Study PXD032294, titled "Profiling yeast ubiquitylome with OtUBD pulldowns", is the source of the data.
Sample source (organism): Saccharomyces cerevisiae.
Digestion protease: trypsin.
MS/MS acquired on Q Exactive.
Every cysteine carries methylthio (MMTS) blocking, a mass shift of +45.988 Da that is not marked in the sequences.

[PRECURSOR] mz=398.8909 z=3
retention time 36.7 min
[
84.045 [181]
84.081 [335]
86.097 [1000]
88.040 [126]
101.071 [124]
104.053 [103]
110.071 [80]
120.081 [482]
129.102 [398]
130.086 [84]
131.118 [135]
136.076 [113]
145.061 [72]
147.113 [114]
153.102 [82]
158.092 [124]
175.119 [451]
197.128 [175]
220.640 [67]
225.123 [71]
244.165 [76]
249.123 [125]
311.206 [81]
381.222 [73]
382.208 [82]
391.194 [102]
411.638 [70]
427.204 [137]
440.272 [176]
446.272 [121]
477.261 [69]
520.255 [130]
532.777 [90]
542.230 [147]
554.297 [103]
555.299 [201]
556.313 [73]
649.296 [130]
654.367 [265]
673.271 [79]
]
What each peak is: 84.05 [imm. Q-NH3], 84.08 [imm. K-NH3], 86.10 [imm. L/I], 88.04 [imm. D], 101.07 [imm. Q], 110.07 [imm. H], 158.09 [y1-NH3], 175.12 [y1], 220.64 [y3++], 225.12 [b2-NH3], 440.27 [y3], 477.26 [y8++], 532.78 [y9-NH3++], 555.30 [y4], 654.37 [y5]
Sequence: LQDAIVDHKR - 99%
Theoretical neutral mass: 1193.6517 Da
Error: -0.7 ppm
Matched intensity: 51%
Bond coverage: 5 of 9
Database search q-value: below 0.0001
From protein: Eisosome protein 1 (EIS1, Q05050)
Location: 572-581
Protein's organism: Saccharomyces cerevisiae